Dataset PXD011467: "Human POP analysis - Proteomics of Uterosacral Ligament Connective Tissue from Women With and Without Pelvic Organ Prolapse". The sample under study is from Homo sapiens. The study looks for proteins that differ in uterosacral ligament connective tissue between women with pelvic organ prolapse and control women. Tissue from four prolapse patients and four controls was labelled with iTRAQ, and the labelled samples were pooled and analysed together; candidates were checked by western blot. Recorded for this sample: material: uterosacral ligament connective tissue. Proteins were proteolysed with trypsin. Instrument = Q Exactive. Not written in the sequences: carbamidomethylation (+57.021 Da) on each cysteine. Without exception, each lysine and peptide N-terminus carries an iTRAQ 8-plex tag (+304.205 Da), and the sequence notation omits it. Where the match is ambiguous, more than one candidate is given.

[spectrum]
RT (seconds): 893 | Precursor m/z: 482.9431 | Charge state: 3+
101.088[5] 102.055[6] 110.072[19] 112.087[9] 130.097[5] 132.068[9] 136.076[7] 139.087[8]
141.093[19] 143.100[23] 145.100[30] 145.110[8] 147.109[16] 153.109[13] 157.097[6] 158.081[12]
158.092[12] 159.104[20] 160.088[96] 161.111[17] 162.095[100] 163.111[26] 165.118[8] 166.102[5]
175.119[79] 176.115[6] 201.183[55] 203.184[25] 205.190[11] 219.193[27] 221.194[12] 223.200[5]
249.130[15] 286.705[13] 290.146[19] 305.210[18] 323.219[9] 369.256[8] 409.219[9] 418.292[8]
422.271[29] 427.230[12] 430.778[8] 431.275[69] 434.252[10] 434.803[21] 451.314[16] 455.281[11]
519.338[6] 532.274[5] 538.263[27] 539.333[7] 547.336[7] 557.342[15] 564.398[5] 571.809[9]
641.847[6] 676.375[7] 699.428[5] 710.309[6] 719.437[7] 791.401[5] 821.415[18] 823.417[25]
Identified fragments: -
Putative peptide: no reliable match
Neutral mass: 1445.807 Da